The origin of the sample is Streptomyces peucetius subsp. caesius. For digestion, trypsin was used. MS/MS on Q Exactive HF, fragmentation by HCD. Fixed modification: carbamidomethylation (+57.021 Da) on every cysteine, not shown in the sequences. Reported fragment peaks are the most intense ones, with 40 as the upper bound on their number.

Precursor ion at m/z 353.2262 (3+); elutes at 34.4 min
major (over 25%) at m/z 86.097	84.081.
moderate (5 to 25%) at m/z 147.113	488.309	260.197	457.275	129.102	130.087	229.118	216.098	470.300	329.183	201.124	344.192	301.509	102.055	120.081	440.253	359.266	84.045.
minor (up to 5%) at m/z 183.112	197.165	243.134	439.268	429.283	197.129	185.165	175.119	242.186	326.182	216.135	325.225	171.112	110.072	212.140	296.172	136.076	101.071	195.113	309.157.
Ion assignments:
m/z 147.11: y(1)
m/z 260.20: y(2)
m/z 359.27: y(3)
m/z 488.31: y(4)
m/z 216.14: b(2)
m/z 344.19: b(3)
m/z 457.28: b(4)
m/z 129.10: y(1)-H2O
m/z 130.09: y(1)-NH3
m/z 242.19: y(2)-H2O
m/z 470.30: y(4)-H2O
m/z 326.18: b(3)-H2O
m/z 439.27: b(4)-H2O
m/z 440.25: b(4)-NH3
m/z 429.28: a(4)
m/z 201.12: internal-EV-CO
m/z 216.10: internal-SQ
m/z 229.12: internal-EV
m/z 243.13: internal-IE
m/z 329.18: internal-SQL
m/z 84.05: imm(E-H2O)
m/z 84.08: imm(K-NH3)
m/z 86.10: imm(L/I)
m/z 101.07: imm(Q)
m/z 102.06: imm(E)
Peptide call: KSQLIEVIK (confidence 99%)
Elemental formula: C48H88N12O14 | Mass error: +2.3 ppm | Share of listed intensity explained: 86% | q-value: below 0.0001 | Order taken from the database: K1-S2